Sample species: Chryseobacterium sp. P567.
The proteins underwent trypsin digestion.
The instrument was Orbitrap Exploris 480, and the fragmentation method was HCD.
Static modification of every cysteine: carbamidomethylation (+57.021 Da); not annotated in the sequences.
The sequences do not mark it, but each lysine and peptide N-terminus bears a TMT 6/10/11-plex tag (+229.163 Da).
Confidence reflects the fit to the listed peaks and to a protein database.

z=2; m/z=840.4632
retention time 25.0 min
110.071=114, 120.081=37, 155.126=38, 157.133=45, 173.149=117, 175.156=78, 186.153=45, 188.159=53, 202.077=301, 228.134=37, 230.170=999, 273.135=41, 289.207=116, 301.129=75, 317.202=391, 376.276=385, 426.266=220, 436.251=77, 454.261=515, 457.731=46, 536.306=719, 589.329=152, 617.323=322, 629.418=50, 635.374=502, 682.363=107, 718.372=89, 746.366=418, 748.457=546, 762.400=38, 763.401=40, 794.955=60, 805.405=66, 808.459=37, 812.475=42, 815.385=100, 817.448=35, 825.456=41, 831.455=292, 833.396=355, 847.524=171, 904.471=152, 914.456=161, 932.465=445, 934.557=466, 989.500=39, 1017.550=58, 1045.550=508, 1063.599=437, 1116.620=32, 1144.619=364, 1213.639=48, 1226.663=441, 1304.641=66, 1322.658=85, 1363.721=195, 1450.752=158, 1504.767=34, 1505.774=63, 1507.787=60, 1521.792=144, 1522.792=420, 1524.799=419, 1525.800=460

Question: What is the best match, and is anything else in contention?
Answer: SHYESVLVCK
Confidence: high
Close rivals: none

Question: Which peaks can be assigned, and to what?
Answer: immonium H = 110.071 | cleaved tag = 230.170 | internal-HY-CO = 273.135 | a_1 = 289.207 | internal-HY = 301.129 | b_1 = 317.202 | y_1 = 376.276 | a_2 = 426.266 | b_2-H2O = 436.251 | b_2 = 454.261 | b_6-H2O++ = 457.731 | y_2 = 536.306 | a_3 = 589.329 | b_3 = 617.323 | y_3 = 635.374 | y_9++ = 682.363 | a_4 = 718.372 | b_4 = 746.366 | y_4 = 748.457 | a_5 = 805.405 | b_5-H2O = 815.385 | precursor-H2O++ = 831.455 | b_5 = 833.396 | y_5 = 847.524 | a_6 = 904.471 | b_6-H2O = 914.456 | b_6 = 932.465 | y_6 = 934.557 | a_7 = 1017.550 | b_7 = 1045.550 | y_7 = 1063.599 | a_8 = 1116.620 | b_8 = 1144.619 | y_8 = 1226.663 | b_9 = 1304.641 | y_9 = 1363.721